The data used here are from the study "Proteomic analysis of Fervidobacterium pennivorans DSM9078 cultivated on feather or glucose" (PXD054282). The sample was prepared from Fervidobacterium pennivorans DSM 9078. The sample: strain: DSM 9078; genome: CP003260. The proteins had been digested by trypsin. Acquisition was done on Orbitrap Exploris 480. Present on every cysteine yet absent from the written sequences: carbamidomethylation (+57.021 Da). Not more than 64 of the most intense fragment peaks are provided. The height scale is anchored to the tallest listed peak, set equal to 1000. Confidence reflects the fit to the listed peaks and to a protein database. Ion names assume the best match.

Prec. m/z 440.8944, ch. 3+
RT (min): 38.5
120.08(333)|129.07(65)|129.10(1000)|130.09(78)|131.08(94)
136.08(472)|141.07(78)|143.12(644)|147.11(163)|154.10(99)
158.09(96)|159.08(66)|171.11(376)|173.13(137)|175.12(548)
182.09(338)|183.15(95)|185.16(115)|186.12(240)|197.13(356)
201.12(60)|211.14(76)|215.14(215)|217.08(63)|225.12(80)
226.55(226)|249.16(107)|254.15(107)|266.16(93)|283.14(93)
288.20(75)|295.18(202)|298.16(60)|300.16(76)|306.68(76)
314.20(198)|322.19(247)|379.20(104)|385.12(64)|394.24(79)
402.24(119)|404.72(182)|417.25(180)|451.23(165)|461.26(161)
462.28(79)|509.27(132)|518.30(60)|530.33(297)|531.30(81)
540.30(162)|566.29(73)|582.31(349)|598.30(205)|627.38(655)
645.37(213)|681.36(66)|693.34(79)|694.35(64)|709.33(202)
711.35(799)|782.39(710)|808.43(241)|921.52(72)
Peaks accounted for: [(175.12, "y1"), (322.19, "y2"), (451.23, "y3"), (598.30, "y4"), (266.16, "b2"), (298.16, "b5^2"), (158.09, "y1-17"), (709.33, "y5-17"), (462.28, "b4-18"), (120.08, "immonium F")]
Putative peptide: HKLTDQFEFR - confident, 99%
Chemical formula: C60H89N17O17; Calculated mass: 1319.6622 Da; Precursor error: -0.7 ppm; Matched intensity: 16%; Bond coverage: 6 of 9; From protein: Probable butyrate kinase (buk, H9UAE4); Location: 40-49; Neutral mass: 1319.661 Da